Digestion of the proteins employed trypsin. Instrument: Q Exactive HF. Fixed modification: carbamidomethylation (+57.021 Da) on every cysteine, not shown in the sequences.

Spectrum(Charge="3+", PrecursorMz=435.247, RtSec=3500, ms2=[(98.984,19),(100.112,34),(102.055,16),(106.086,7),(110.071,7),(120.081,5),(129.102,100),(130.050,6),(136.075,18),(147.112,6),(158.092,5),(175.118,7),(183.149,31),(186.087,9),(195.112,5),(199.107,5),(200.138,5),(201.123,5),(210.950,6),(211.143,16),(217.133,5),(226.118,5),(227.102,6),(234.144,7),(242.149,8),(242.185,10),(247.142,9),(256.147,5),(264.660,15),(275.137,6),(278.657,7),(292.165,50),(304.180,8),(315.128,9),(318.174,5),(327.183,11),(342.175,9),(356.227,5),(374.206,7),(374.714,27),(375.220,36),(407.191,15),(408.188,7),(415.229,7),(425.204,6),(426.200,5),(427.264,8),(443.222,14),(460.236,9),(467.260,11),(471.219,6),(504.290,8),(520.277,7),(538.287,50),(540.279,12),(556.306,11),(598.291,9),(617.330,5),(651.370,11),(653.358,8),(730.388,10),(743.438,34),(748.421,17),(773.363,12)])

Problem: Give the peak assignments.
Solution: y3 +KDL at 375.220, y4 +Y at 538.287, y5 +I at 651.370, y6 +P at 748.421, y6++ at 374.714, b2 +LK at 242.185, b3 +N at 356.227, b4 +A at 427.264, b5 +E at 556.306, b5++ at 278.657, b6 +P at 653.358, b6++ at 327.183, y4-H2O at 520.277, b6-H2O++ at 318.174, internal NAE at 315.128, internal PIY at 374.206, internal YKD at 407.191, internal KNAE at 443.222, internal PIYKD at 617.330, imm(E) at 102.055, imm(Y) at 136.075

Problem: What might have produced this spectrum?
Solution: LKNAEPIYKDL (prob. 0.99)

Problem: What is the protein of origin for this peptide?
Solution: Spore membrane component (BATR1942_09340, A0ABM5LYI6), residues 439 to 449.

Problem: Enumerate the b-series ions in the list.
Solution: b2, b3, b4, b5 and b6.

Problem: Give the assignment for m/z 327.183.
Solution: m/z 327.183 is assigned as b6++, that is, the first 6 residues (LKNAEP), charge 2+.

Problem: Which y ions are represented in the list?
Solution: y3, y4, y5 and y6.